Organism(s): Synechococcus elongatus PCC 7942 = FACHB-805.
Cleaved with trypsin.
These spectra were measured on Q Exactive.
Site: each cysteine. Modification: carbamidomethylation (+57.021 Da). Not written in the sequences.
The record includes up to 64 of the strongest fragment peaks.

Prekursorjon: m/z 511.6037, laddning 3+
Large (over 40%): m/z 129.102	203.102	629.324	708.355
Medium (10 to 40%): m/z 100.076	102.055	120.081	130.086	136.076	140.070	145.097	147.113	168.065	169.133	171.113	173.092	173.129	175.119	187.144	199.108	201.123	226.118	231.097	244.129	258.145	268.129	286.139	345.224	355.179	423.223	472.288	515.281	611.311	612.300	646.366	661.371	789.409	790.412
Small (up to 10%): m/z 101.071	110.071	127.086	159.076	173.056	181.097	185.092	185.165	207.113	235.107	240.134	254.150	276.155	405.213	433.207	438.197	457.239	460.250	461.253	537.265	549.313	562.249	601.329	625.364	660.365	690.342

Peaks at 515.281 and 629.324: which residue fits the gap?
The step is 114.043; asparagine (N) has residue mass 114.043 and matches it.

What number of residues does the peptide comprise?
Residues: 14.

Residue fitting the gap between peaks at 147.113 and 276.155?
The observed gap, 129.042, agrees with the residue mass of glutamate (E), 129.043.

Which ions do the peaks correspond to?
102.055 [imm E], 120.081 [imm F], 129.102 [y1-H2O], 130.086 [y1-NH3], 145.097 [a2], 147.113 [y1], 171.113 [PT-CO internal], 173.092 [b2], 173.129 [TV-CO internal], 181.097 [PT-H2O internal], 199.108 [PT internal], 201.123 [TV internal], 207.113 [SF-CO internal], 235.107 [SF internal], 244.129 [DK internal], 254.150 [b3-H2O], 258.145 [b5++], 268.129 [PTS-H2O internal], 276.155 [y2], 286.139 [PTS internal], 355.179 [b7-NH3++], 405.213 [y3-H2O], 423.223 [y3], 433.207 [PTSF internal], 457.239 [VDKN internal], 515.281 [b5], 562.249 [PTSFE internal], 601.329 [a6], 612.300 [b6-NH3], 629.324 [b6], 690.342 [y6-H2O], 708.355 [y6], 789.409 [y7-H2O]

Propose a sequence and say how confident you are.
ATVDKNPVPTSFEK [near certain, 98%]